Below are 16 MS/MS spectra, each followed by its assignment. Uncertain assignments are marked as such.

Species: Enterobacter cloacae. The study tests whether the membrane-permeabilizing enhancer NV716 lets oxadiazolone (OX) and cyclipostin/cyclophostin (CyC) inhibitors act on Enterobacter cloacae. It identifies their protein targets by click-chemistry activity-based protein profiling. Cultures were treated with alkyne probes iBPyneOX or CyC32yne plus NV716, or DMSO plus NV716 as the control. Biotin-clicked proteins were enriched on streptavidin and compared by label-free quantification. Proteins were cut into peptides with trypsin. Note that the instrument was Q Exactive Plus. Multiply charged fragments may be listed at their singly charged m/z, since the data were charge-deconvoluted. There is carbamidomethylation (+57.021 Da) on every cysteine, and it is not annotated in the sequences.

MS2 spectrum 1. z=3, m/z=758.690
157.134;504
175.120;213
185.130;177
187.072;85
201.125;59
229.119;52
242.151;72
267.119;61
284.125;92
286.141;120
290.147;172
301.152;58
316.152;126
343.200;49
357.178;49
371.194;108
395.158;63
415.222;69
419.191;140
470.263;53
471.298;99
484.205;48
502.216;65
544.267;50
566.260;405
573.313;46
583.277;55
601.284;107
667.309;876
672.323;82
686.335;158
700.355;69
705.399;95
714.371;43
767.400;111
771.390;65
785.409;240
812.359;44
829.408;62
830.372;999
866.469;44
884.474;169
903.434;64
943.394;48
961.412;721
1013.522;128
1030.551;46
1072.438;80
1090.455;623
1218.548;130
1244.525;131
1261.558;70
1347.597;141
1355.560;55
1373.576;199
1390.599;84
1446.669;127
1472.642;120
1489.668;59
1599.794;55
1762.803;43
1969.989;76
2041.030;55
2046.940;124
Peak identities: y1 175.12 | y2 290.15 | y3 419.19 | y4 566.26 | y5 667.31 | y6 830.37 | y7 961.41 | y8 1090.46 | y9 1261.56 | y10 1390.60 | y11 1489.67 | b2 185.13 | b3 242.15 | b4 371.19 | b5 470.26 | b7 686.34 | b8 785.41 | b9 884.47 | b10 1013.52 | y6-H2O 812.36 | y7-H2O 943.39 | y8-H2O 1072.44 | y9-NH3 1244.53 | y10-NH3 1373.58 | y11-NH3 1472.64 | b8-H2O 767.40 | b9-H2O 866.47 | a2 157.13 | a4 343.20 | int. GE 187.07 | int. VT 201.13 | int. EV 229.12 | int. GEV 286.14 | int. EK(carb) 301.15 | int. VTD 316.15 | int. VTDV 415.22
Putative IDs:
1) AIGEVTDVVEK(carb)EMYTFEDR (90%)

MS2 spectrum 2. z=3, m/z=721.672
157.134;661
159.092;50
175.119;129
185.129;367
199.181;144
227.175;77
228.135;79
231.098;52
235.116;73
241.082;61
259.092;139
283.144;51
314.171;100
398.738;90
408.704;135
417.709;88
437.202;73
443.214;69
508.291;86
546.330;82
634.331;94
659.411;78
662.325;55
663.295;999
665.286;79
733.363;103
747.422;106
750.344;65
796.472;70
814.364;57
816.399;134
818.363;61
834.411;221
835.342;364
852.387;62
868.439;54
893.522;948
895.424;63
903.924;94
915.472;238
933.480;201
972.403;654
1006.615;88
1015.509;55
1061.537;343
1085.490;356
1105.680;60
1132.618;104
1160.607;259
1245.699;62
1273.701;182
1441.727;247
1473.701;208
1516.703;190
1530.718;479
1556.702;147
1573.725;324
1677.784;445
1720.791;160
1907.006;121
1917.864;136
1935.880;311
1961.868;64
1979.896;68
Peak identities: y1 175.12 | y3 437.20 | y5 663.30 | y7 835.34 | y8 972.40 | y9 1085.49 | y12 1516.70 | y13 1573.73 | y14 1720.79 | b2 185.13 | b3 314.17 | b4 443.21 | y12-NH3++ 750.34 | y13-NH3 1556.70 | y14-NH3++ 852.39 | y16-NH3 1961.87 | a2 157.13 | int. EE-CO 231.10 | int. EE-H2O 241.08 | int. EE 259.09
Putative IDs:
1) AIEEFGPYK(carb)IHGDPEMMR (90%)

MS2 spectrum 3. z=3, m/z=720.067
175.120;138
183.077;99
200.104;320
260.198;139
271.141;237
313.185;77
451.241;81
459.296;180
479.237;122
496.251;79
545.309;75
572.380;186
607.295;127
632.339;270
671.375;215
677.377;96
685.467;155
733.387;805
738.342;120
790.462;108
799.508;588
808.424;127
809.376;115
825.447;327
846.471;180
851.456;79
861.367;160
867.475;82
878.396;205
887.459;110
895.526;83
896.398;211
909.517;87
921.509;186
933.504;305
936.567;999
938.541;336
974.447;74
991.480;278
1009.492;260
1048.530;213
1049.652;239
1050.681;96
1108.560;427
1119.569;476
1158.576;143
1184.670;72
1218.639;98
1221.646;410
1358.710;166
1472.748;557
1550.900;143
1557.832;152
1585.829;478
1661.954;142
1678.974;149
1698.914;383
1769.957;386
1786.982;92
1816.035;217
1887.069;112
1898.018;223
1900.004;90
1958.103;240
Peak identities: y2 260.20 | y4 459.30 | y5 572.38 | y6 685.47 | y7 799.51 | y8 936.57 | y9 1049.65 | y15 1678.97 | y16 1816.04 | y17 1887.07 | y18 1958.10 | b2 200.10 | b3 271.14 | b5 479.24 | b6 607.30 | b7 738.34 | b8 809.38 | b10 1009.49 | b11 1108.56 | b12 1221.65 | b13 1358.71 | b14 1472.75 | b15 1585.83 | b16 1698.91 | b17 1769.96 | b18 1898.02 | y15-NH3 1661.95 | b2-NH3 183.08 | b9-H2O 878.40 | b10-H2O 991.48 | a5 451.24 | a15 1557.83 | int. LAQ 313.19
Putative IDs:
1) AQAAHQMASLVLHNILAQIK selected as M+1 (90%)

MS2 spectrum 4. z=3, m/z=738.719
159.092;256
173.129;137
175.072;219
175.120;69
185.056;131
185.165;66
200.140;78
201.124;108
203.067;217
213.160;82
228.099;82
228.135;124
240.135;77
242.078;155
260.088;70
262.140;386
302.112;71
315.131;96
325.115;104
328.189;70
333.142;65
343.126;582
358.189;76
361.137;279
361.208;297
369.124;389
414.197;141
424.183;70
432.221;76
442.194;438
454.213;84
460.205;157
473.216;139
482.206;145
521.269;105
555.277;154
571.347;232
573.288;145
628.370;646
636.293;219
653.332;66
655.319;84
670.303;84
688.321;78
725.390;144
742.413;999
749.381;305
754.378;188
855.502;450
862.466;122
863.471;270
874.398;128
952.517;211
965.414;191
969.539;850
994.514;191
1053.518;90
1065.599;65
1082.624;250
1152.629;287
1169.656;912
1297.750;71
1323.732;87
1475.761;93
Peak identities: y2 262.14 | y3 361.21 | y5 571.35 | y6 628.37 | y7 742.41 | y8 855.50 | y9 969.54 | y10 1082.62 | y11 1169.66 | b2 203.07 | b3 260.09 | b4 361.14 | b5 460.21 | b6 573.29 | b7 688.32 | b8 874.40 | y7-NH3 725.39 | y9-NH3 952.52 | y10-NH3 1065.60 | y11-NH3 1152.63 | y12-NH3 1323.73 | b2-H2O 185.06 | b3-H2O 242.08 | b4-H2O 343.13 | b5-H2O 442.19 | b6-H2O 555.28 | b7-H2O 670.30 | a2 175.07 | a4 333.14 | int. TV-CO 173.13 | int. VL-CO 185.17 | int. LN-CO 200.14 | int. TV 201.12 | int. VL 213.16 | int. LN 228.14 | int. DW 302.11 | int. VLD 328.19 | int. WK(carb) 358.19 | int. DWK(carb) 473.22 | imm W 159.09
Putative IDs:
1) DSGTVLDWK(carb)SLNLNGPIVDK (90%)

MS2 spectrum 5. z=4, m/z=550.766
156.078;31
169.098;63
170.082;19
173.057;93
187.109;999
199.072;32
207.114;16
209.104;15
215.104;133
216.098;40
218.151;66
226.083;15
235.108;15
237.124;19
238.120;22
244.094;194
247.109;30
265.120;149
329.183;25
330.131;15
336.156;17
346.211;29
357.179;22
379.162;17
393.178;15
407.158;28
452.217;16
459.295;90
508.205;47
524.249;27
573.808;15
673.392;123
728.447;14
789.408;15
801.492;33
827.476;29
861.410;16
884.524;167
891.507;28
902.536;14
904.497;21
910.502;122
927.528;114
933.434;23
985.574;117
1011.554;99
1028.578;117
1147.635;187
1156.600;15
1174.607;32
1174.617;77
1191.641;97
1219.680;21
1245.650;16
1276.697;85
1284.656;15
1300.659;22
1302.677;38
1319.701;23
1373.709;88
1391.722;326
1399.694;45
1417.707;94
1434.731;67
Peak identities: none made
Putative IDs: unknown

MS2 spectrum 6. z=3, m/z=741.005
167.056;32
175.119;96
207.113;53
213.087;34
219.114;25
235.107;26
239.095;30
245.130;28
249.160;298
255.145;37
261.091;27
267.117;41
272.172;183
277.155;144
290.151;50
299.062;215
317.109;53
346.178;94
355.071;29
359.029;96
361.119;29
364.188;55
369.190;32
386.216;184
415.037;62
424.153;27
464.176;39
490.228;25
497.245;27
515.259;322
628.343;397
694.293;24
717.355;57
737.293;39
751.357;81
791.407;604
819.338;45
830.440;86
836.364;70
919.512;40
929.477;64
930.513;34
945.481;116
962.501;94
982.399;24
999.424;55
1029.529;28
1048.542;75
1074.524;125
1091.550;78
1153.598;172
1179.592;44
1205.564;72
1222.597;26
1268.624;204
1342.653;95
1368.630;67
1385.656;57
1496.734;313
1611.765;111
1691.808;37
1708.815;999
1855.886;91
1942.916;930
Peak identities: y1 175.12 | y2 272.17 | y3 386.22 | y4 515.26 | y5 628.34 | y6 791.41 | y7 962.50 | y8 1091.55 | y9 1222.60 | y10 1385.66 | b3 290.15 | b7 737.29 | b8 836.36 | b9 999.42 | y2-NH3 255.15 | y3-NH3 369.19 | y4-H2O 497.25 | y7-NH3 945.48 | y8-NH3 1074.52 | y9-NH3 1205.56 | y10-NH3 1368.63 | b8-NH3 819.34 | b9-NH3 982.40 | int. SND 317.11 | int. NDM 361.12 | int. YME 424.15 | int. FSND 464.18
Putative IDs:
1) AAFSNDMVYMEK(carb)YLENPR (90%)

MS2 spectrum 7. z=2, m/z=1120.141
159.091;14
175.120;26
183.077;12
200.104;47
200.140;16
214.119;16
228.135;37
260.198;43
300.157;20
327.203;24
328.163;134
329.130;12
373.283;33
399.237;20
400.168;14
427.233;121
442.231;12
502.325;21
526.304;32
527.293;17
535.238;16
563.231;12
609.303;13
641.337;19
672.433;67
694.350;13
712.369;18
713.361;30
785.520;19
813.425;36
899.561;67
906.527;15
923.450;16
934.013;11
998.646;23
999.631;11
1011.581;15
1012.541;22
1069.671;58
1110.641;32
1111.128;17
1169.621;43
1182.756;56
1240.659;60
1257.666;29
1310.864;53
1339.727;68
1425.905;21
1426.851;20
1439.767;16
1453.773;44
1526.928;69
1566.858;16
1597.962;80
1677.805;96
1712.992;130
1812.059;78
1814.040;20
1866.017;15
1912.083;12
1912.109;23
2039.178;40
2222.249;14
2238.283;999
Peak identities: y2 260.20 | y3 373.28 | y4 502.33 | y6 672.43 | y7 785.52 | y8 899.56 | y10 1069.67 | y11 1182.76 | y12 1310.86 | y14 1526.93 | y15 1597.96 | y16 1712.99 | y17 1812.06 | y17++ 906.53 | y19 2039.18 | b2 200.10 | b3 328.16 | b4 427.23 | b5 526.30 | b6 641.34 | b7 712.37 | b8 813.43 | b11 1169.62 | b12 1240.66 | b13 1339.73 | b14 1453.77 | b15 1566.86 | b18 1866.02 | y19-NH3++ 1011.58 | b2-NH3 183.08 | b7-H2O 694.35 | a4 399.24 | p-H2O++ 1110.64 | p-NH3++ 1111.13 | p 2238.28 | int. QV-CO 200.14 | int. VN 214.12 | int. QV 228.14 | int. GLE 300.16 | int. QVV 327.20 | int. QVVD 442.23
Putative IDs:
1) AQQVVDATDKLAVNIGLEILK selected as M+1 (99%)

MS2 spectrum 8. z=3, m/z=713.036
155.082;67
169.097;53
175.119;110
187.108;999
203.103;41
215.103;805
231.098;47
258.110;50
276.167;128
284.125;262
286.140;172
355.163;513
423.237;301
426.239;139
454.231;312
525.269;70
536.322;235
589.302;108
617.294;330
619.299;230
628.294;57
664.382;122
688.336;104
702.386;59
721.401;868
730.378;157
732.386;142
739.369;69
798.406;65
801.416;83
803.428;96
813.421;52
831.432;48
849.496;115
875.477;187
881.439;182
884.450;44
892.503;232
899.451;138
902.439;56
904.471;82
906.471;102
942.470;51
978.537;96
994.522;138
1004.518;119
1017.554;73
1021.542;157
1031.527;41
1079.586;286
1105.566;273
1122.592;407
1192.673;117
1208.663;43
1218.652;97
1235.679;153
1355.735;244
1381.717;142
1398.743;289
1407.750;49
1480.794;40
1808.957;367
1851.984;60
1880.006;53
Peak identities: y1 175.12 | y2 276.17 | y3 423.24 | y4 536.32 | y5 664.38 | y6 721.40 | y7 892.50 | y8 1021.54 | y9 1122.59 | y10 1235.68 | y11 1398.74 | y16 1851.98 | b2 215.10 | b3 286.14 | b8 739.37 | y7-NH3 875.48 | y8-NH3 1004.52 | y9-NH3 1105.57 | y10-NH3 1218.65 | y11-NH3 1381.72 | y12-NH3 1480.79 | a2 187.11 | int. PG 155.08 | int. AP 169.10 | int. TE-CO 203.10 | int. TE 231.10 | int. GEA 258.11 | int. PGE 284.13 | int. APGE 355.16 | int. PGEAV 454.23 | int. PGEAVY 617.29
Putative IDs:
1) DVAPGEAVYITEK(carb)GQLFTR (90%)

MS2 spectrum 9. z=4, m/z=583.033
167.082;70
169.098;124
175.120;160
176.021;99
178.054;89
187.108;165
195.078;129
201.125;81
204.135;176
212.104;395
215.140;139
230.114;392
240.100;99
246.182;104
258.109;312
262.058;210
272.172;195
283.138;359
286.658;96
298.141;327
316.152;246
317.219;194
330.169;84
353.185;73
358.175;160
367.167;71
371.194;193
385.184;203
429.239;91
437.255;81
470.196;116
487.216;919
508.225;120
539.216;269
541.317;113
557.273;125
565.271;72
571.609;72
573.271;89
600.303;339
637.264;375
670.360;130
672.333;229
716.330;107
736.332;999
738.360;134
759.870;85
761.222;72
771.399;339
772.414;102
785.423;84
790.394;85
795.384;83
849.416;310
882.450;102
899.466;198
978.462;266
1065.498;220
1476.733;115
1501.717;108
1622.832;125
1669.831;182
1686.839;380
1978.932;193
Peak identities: y2 246.18 | y3 317.22 | y5 541.32 | y6 670.36 | y7 771.40 | y8 899.47 | y13++ 759.87 | b2 230.11 | b3 358.18 | b4 487.22 | b5 600.30 | b8 882.45 | y4-NH3 437.26 | y13-NH3 1501.72 | b2-H2O 212.10 | b4-NH3 470.20 | int. QEI-H2O 353.19 | int. QEI 371.19
Putative IDs:
1) TQQEIPNAETM(ox)K(carb)QTESHAVK (75%)

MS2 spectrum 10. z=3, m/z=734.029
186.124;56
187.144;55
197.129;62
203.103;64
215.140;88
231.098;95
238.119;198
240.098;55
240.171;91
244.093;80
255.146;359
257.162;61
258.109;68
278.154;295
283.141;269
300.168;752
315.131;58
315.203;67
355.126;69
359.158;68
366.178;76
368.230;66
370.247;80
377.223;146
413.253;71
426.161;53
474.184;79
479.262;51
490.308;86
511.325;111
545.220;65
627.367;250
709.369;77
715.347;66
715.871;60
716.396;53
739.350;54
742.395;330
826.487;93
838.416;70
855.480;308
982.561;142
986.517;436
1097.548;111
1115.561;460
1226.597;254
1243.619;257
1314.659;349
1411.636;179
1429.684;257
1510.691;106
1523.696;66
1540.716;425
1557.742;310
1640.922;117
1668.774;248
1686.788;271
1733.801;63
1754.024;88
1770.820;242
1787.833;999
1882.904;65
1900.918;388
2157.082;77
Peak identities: y2 278.15 | y3 377.22 | y4 490.31 | y5 627.37 | y6 742.40 | y7 855.48 | y8 986.52 | y9 1115.56 | y10 1243.62 | y11 1314.66 | y12 1429.68 | y12++ 715.35 | y13 1557.74 | y14 1686.79 | y15 1787.83 | y16 1900.92 | b3 300.17 | b4 413.25 | y9-H2O 1097.55 | y10-NH3 1226.60 | y13-NH3 1540.72 | y14-H2O 1668.77 | y15-NH3 1770.82 | y16-H2O 1882.90 | b3-NH3 283.14 | int. IT-CO 187.14 | int. IT-H2O 197.13 | int. TE-CO 203.10 | int. IT 215.14 | int. TE 231.10 | int. EQ-H2O 240.10 | int. QD 244.09 | int. EQ 258.11 | int. QDA 315.13 | int. TEQ 359.16 | int. IDH 366.18 | int. TEQD 474.18 | int. IDHL 479.26
Putative IDs:
1) AGK(carb)ITEQDAQEMIDHLVMK (90%)

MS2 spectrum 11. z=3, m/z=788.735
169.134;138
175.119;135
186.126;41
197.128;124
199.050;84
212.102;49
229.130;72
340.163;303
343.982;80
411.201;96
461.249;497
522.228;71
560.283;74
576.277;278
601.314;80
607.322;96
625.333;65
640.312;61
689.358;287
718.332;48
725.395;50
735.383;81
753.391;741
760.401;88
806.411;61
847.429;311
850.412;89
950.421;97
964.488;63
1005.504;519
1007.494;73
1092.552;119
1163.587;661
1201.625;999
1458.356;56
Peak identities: y1 175.12 | y4 461.25 | y5 576.28 | y6 689.36 | y7 760.40 | y8 847.43 | y10 1005.50 | y12 1201.63 | y12++ 601.31 | y17++ 806.41 | b6 625.33 | b7 753.39 | b10 964.49 | b11 1092.55 | b12 1163.59 | b6-H2O 607.32 | b7-H2O 735.38 | a7 725.40 | int. PV-CO 169.13 | int. PV 197.13 | int. PGG 212.10 | int. QPGG 340.16 | int. PGGQA 411.20
Putative IDs:
1) ISHSSIQPGGQAPVSASALN(deam)ANTR (98%)

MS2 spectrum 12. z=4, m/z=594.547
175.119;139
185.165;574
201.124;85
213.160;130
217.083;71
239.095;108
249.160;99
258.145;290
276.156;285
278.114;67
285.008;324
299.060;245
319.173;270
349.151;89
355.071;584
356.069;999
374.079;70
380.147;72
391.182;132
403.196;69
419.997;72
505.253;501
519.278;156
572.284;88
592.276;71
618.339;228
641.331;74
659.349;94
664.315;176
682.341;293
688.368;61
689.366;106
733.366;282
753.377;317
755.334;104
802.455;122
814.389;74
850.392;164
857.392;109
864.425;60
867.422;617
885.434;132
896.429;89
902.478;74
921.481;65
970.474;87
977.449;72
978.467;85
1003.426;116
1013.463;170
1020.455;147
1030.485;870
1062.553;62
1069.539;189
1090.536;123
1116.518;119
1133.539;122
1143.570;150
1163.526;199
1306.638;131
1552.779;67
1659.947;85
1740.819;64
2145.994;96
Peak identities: y2 276.16 | y3 391.18 | y4 519.28 | y5 682.34 | y6 753.38 | y7 867.42 | y8 1030.49 | y9 1143.57 | y9++ 572.28 | y10 1306.64 | y14 1740.82 | b2 213.16 | b9 1069.54 | y2-H2O 258.15 | y7-NH3 850.39 | y8-NH3 1013.46 | y17-NH3 2145.99 | b5-NH3 618.34 | a2 185.17 | int. SE 217.08 | int. YN 278.11 | int. YNA 349.15 | int. SEY 380.15
Putative IDs:
1) VIK(carb)NHFASEYIYNAYKDEK (90%)

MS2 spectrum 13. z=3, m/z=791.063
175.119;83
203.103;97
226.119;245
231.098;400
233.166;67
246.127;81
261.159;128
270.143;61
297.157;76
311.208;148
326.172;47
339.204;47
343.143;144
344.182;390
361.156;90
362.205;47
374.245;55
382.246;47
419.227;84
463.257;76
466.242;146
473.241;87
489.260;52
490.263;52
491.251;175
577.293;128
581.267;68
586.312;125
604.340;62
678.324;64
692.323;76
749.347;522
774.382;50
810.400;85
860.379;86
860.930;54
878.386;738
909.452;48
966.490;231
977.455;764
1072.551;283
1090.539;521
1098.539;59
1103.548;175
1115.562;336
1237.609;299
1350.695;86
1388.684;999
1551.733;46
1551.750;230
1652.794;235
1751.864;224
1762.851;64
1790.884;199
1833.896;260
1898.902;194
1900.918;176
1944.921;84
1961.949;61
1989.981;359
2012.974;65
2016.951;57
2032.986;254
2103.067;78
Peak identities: y1 175.12 | y4 489.26 | y8++ 466.24 | y10 1115.56 | y16 1762.85 | y17 1833.90 | y18 1961.95 | y19 2032.99 | b3 226.12 | b4 339.20 | y10-NH3 1098.54 | y18-NH3 1944.92 | a4 311.21
Putative IDs:
1) GPAIAQAFDAEGKPSK(carb)AAEGWAR (35%)

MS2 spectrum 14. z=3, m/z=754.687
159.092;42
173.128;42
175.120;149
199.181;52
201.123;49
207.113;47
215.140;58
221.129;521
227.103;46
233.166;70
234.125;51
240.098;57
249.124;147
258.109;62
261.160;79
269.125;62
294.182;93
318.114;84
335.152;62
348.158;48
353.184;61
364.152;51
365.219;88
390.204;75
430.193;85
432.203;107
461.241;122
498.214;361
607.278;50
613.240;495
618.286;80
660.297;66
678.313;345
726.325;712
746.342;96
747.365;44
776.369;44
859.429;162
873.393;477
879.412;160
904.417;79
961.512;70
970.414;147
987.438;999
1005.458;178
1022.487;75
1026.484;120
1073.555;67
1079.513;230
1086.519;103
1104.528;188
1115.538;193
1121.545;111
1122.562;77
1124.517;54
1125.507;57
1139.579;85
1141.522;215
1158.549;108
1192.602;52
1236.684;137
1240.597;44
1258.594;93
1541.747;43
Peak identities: y1 175.12 | y2 335.15 | y3 498.21 | y4 613.24 | y5 726.33 | y6 873.39 | y7 987.44 | y8 1158.55 | b2 249.12 | b3 364.15 | b5 607.28 | b6 678.31 | b8 904.42 | b9 1005.46 | b10 1104.53 | y7-NH3 970.41 | y8-NH3 1141.52 | y9-NH3 1240.60 | b6-H2O 660.30 | b10-H2O 1086.52 | b11-NH3 1258.59 | a2 221.13 | int. TV-CO 173.13 | int. TV 201.12 | int. PE 227.10 | int. FL-CO 233.17 | int. FL 261.16 | int. DDKA 430.19
Putative IDs:
1) TFDDKAPETVK(carb)NFLDYCR (90%)

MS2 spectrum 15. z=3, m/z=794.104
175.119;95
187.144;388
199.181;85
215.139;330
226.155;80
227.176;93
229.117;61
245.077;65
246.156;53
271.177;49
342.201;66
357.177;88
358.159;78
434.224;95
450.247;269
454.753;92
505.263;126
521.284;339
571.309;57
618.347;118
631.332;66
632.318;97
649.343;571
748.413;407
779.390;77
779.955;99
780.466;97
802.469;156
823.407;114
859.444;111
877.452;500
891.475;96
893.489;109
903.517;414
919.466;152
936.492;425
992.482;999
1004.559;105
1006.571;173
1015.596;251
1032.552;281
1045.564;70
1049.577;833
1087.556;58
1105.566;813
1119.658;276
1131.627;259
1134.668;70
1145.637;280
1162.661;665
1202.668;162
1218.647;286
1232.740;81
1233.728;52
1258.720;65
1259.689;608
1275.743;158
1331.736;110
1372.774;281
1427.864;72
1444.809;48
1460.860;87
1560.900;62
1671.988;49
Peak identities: y1 175.12 | y2 246.16 | y4 450.25 | y5 521.28 | y6 649.34 | y7 748.41 | y8 877.45 | y9 992.48 | y10 1105.57 | y11 1218.65 | y12 1331.74 | y13 1444.81 | b2 271.18 | b7 823.41 | b8 936.49 | b9 1049.58 | b10 1162.66 | b11 1275.74 | y6-NH3 632.32 | y8-H2O 859.44 | y10-H2O 1087.56 | b8-NH3 919.47 | b9-NH3 1032.55 | b10-NH3 1145.64 | b11-NH3 1258.72 | a10 1134.67 | int. IL-CO 199.18 | int. IL 227.18 | int. LD 229.12 | int. DE 245.08 | int. ILD 342.20 | int. EVQ 357.18 | int. LDE 358.16
Putative IDs:
1) K(carb)VTQEHGILLILDEVQAGFAR (85%)

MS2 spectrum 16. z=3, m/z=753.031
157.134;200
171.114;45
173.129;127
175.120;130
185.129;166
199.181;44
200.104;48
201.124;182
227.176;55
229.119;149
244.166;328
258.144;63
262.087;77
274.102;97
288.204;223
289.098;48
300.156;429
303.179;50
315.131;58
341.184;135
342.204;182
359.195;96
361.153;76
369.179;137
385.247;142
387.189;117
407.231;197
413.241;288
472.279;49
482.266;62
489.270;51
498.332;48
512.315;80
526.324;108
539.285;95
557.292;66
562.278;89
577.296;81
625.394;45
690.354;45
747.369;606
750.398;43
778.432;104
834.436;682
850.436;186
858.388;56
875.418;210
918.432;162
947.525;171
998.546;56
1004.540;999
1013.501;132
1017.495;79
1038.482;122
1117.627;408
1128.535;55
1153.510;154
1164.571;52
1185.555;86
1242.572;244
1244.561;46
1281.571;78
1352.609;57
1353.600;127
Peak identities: y2 244.17 | y3 407.23 | y7 850.44 | y8 1013.50 | y9 1128.54 | y10 1185.56 | y11 1242.57 | b2 185.13 | b3 300.16 | b4 413.24 | b5 526.32 | b6 625.39 | y12-H2O 1352.61 | y12-NH3 1353.60 | a2 157.13 | a4 385.25 | a5 498.33 | int. LDI 342.20 | int. VTC 361.15
Putative IDs:
1) ALDIIVTCQGGDYTNDIYPK selected as M+1 (98%)